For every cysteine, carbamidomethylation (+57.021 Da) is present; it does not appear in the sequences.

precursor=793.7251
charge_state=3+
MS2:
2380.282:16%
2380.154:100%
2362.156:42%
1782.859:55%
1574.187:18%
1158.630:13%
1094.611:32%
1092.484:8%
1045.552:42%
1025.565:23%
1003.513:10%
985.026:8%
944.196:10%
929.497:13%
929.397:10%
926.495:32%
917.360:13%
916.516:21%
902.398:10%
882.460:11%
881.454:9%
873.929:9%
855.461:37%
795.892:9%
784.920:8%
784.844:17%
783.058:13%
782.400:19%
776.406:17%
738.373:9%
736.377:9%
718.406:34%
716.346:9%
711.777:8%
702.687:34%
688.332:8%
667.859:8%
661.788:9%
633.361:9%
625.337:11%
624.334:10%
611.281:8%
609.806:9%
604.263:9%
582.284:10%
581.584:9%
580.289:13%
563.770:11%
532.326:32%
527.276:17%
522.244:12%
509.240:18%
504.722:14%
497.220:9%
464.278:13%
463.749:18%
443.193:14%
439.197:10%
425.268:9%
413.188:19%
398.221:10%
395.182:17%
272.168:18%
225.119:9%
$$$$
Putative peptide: QFHLAPVMDDAEVAHWFLPR (highly likely, 90%)
PTMs: none
Theoretical neutral mass: 2378.1630 Da
Mass error: -4.0 ppm
Share of listed intensity explained: 30%
Cleavages seen: 8 of 19
Matched peaks: {"272.168": "y2", "395.182": "b3-H2O", "413.188": "b3", "443.193": "int. PVMD", "463.749": "y7 2+", "532.326": "y4", "580.289": "b5-NH3", "718.406": "y5", "776.406": "b7-NH3", "855.461": "y6", "926.495": "y7", "1025.565": "y8", "1782.859": "y15"}

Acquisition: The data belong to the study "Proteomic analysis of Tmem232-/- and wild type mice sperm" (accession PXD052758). The analysed material came from Mus musculus. Protease for the digest: trypsin. The data come from timsTOF Pro. Where isotope peaks gave a fragment's charge, it was converted to its singly charged m/z.